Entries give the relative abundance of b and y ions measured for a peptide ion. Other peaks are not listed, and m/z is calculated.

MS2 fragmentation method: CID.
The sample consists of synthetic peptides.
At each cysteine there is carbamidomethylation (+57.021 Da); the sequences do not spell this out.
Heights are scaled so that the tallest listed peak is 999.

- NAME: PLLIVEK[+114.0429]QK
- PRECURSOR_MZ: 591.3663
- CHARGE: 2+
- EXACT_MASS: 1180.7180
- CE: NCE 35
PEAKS
* mz:211.144 int:350 b2+
* mz:275.171 int:30 y2+
* mz:324.228 int:549 b3+
* mz:373.214 int:10 y5++
* mz:429.756 int:20 y6++
* mz:437.312 int:360 b4+
* mz:486.298 int:90 y7++
* mz:517.309 int:230 y3+
* mz:518.313 int:70 b8++
* mz:536.381 int:240 b5+
* mz:542.840 int:40 y8++
* mz:646.352 int:519 y4+
* mz:665.423 int:130 b6+
* mz:745.420 int:999 y5+
* mz:858.504 int:629 y6+
* mz:907.561 int:80 b7+
* mz:971.588 int:629 y7+
* mz:1035.620 int:100 b8+
* mz:1084.672 int:40 y8+
$$$$

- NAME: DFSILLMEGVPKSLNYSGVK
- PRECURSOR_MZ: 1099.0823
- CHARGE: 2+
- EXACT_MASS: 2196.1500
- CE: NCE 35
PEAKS
* mz:390.235 int:63 y4+
* mz:463.219 int:63 b4+
* mz:546.806 int:63 y10++
* mz:553.298 int:95 y5+
* mz:576.303 int:190 b5+
* mz:596.340 int:32 y11++
* mz:667.341 int:206 y6+
* mz:689.387 int:270 b6+
* mz:709.373 int:48 b13++
* mz:754.893 int:79 y14++
* mz:765.915 int:79 b14++
* mz:780.425 int:79 y7+
* mz:811.435 int:190 y15++
* mz:820.427 int:174 b7+
* mz:867.457 int:555 y8+
* mz:904.469 int:111 b16++
* mz:924.519 int:222 y17++
* mz:947.985 int:523 b17++
* mz:949.470 int:206 b8+
* mz:968.035 int:95 y18++
* mz:976.495 int:222 b18++
* mz:995.552 int:127 y9+
* mz:1006.491 int:301 b9+
* mz:1026.030 int:174 b19++
* mz:1041.569 int:460 y19++
* mz:1092.605 int:888 y10+
* mz:1105.560 int:79 b10+
* mz:1191.673 int:317 y11+
* mz:1248.695 int:999 y12+
* mz:1377.737 int:619 y13+
* mz:1417.740 int:32 b13+
* mz:1508.778 int:650 y14+
* mz:1530.824 int:79 b14+
* mz:1621.862 int:301 y15+
* mz:1644.867 int:48 b15+
* mz:1734.946 int:127 y16+
* mz:1807.930 int:32 b16+
* mz:1894.962 int:16 b17+
$$$$

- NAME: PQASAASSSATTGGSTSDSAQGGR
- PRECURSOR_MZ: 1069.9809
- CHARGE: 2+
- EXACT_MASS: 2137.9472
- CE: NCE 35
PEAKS
* mz:384.188 int:50 b4+
* mz:417.220 int:50 y4+
* mz:455.225 int:70 b5+
* mz:488.258 int:60 y5+
* mz:526.262 int:160 b6+
* mz:575.290 int:719 y6+
* mz:613.294 int:60 b7+
* mz:690.317 int:160 y7+
* mz:700.326 int:50 b8+
* mz:777.349 int:300 y8+
* mz:787.358 int:50 b9+
* mz:807.354 int:20 y18++
* mz:842.872 int:30 y19++
* mz:858.395 int:120 b10+
* mz:878.396 int:220 y9+
* mz:921.907 int:10 y21++
* mz:957.425 int:20 y22++
* mz:959.443 int:120 b11+
* mz:965.428 int:260 y10+
* mz:1021.454 int:30 y23++
* mz:1022.450 int:430 y11+
* mz:1079.471 int:719 y12+
* mz:1117.512 int:40 b13+
* mz:1174.533 int:30 b14+
* mz:1180.519 int:749 y13+
* mz:1261.566 int:50 b15+
* mz:1281.567 int:999 y14+
* mz:1352.604 int:559 y15+
* mz:1362.613 int:60 b16+
* mz:1439.636 int:589 y16+
* mz:1449.645 int:40 b17+
* mz:1526.668 int:559 y17+
* mz:1564.672 int:420 b18+
* mz:1613.700 int:749 y18+
* mz:1651.704 int:40 b19+
* mz:1684.737 int:390 y19+
* mz:1755.774 int:130 y20+
* mz:1842.806 int:200 y21+
* mz:1850.800 int:70 b21+
* mz:1907.821 int:30 b22+
* mz:1913.843 int:180 y22+
* mz:1964.843 int:10 b23+
$$$$